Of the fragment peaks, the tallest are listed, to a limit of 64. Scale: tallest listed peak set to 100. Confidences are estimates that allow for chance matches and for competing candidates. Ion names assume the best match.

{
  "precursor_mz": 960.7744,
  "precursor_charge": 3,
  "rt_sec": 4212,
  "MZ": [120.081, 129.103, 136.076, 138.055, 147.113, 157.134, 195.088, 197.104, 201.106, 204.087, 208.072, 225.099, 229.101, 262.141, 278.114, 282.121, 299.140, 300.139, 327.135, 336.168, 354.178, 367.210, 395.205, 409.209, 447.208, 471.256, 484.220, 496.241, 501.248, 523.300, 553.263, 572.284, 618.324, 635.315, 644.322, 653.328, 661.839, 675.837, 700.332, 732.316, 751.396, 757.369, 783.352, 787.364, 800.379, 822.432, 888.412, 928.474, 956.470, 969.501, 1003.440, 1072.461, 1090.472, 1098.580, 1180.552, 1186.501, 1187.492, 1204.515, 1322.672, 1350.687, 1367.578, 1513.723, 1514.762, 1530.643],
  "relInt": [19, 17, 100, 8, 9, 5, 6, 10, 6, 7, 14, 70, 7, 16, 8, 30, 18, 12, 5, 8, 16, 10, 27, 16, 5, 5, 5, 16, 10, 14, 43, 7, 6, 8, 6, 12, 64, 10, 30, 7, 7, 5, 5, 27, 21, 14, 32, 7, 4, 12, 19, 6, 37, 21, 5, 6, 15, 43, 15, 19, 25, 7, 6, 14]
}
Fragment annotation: [(147.113, "y1 +K"), (262.141, "y2 +D"), (409.209, "y3 +F"), (496.241, "y4 +S"), (553.263, "y5 +G"), (700.332, "y6 +F"), (787.364, "y7 +S"), (888.412, "y8 +T"), (1003.440, "y9 +D"), (1090.472, "y10 +S"), (1204.515, "y11 +N"), (1367.578, "y12 +Y"), (1530.643, "y13 +Y"), (225.099, "b2 +SH"), (282.121, "b3 +G"), (395.205, "b4 +L"), (523.300, "b5 +K"), (751.396, "b7 +PM"), (822.432, "b8 +A"), (969.501, "b9 +F"), (1180.552, "b11 +ND[Dehydrated]"), (675.837, "b13(2+) +GI"), (1513.723, "b14 +Y"), (757.369, "b14(2+)"), (129.103, "y1-H2O"), (1072.461, "y10-H2O"), (1186.501, "y11-H2O"), (1187.492, "y11-NH3"), (197.104, "a2"), (367.210, "a4"), (195.088, "int HG"), (201.106, "int PM-CO"), (229.101, "int PM"), (278.114, "int YN"), (299.140, "int YY-CO"), (300.139, "int PMA"), (327.135, "int YY"), (447.208, "int PMAF"), (120.081, "immonium F"), (136.076, "immonium Y")]
Peptide call: SHGLKPMAFND[Dehydrated]GIYYNSDTSFGSFDK, 0.85
Formula: C130H182N32O41S
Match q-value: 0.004
Precursor neutral mass: 2879.301 Da
Residues whose order the peaks leave open: S1-H2, P6-M7, N10-D11, G12-I13

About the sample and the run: The protein sample was treated with trypsin for digestion. For these measurements the instrument was Orbitrap Fusion Lumos and fragmentation was done by HCD.